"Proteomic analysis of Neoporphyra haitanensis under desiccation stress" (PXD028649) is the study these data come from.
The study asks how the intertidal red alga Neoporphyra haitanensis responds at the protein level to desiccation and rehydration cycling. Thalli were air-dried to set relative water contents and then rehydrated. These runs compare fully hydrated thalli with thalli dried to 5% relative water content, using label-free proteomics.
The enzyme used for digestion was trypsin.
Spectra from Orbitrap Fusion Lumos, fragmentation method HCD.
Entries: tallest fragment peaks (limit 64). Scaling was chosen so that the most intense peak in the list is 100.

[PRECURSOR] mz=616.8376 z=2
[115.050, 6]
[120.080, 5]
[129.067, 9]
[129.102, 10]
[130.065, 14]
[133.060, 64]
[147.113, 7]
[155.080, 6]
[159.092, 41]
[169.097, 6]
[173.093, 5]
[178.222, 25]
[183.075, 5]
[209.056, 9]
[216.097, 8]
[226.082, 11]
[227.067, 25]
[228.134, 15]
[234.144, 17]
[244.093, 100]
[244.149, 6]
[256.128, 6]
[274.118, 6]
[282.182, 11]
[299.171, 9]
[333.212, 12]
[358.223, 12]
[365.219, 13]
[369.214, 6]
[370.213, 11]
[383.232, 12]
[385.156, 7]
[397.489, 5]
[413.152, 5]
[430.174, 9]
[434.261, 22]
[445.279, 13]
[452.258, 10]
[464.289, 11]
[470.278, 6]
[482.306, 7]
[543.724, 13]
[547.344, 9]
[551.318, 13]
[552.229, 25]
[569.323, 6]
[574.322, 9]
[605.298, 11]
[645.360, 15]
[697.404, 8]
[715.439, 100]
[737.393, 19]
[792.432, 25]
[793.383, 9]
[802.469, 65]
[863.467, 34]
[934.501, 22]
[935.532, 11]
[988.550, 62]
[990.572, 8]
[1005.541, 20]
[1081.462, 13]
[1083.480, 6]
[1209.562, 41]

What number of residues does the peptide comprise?
Residues: 13.

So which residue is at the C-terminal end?
K, lysine.

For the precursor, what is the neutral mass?
The neutral mass is 1231.661 Da, from (m/z − 1.00728) × 2.

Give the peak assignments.
immonium F at 120.080 | b2 at 129.067 | y1-H2O at 129.102 | y1 at 147.113 | b3 at 228.134 | b4 at 299.171 | b5 at 370.213 | y4 at 445.279 | y5 at 574.322 | y6 at 645.360 | y7 at 792.432 | y8 at 863.467 | y9 at 934.501 | y10 at 1005.541

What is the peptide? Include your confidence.
AGVAAAFAEVQAK
Confidence: secure
Next best: nothing close
Probably mixed in: DQWSPALTVSK (2+, m/z 616.32): y2 at 234.144 | b2 at 244.093 | b3 at 430.174 | y4 at 434.261 | y5 at 547.344 | y7 at 715.439 | y8 at 802.469 | y9 at 988.550